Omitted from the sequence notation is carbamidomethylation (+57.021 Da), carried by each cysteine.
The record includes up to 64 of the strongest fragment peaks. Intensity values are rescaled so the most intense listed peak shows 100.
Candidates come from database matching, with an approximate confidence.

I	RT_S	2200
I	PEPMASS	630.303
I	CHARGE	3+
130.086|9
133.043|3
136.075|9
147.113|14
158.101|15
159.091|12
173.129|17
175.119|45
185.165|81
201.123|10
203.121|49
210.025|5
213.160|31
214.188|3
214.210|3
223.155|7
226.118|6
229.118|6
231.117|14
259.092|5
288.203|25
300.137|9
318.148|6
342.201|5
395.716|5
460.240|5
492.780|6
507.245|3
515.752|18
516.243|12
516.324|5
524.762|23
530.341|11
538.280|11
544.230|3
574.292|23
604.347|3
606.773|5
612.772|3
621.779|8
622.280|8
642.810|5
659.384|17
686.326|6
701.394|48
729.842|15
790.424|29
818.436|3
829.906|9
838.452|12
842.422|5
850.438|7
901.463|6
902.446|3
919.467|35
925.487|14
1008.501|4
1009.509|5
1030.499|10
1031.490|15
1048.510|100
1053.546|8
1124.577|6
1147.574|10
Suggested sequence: MVSISSCAQSHPSSIAAR
ID confidence: 0.99
Modifications: only the fixed ones | Monoisotopic mass: 1887.8931 Da | Matched intensity: 28% | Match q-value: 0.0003 | Measured neutral mass: 1887.887 Da | Residues the ladder does not order: M1-V2, S13-A17
Peak identities: y1 = 175.119, y6 = 604.347, y7 = 701.394, y8 = 838.452, y9 = 925.487, y10 = 1053.546, y11 = 1124.577, y12^2 = 642.810, y13^2 = 686.326, y14^2 = 729.842, y16^2 = 829.906, b2 = 231.117, b3 = 318.148, b3-H2O = 300.137, a2 = 203.121, imm C(cam) = 133.043

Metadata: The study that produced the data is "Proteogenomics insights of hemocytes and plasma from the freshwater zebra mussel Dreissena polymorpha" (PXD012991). Species of origin: Dreissena polymorpha. Proteins were subjected to digestion with trypsin. Instrument | Q Exactive.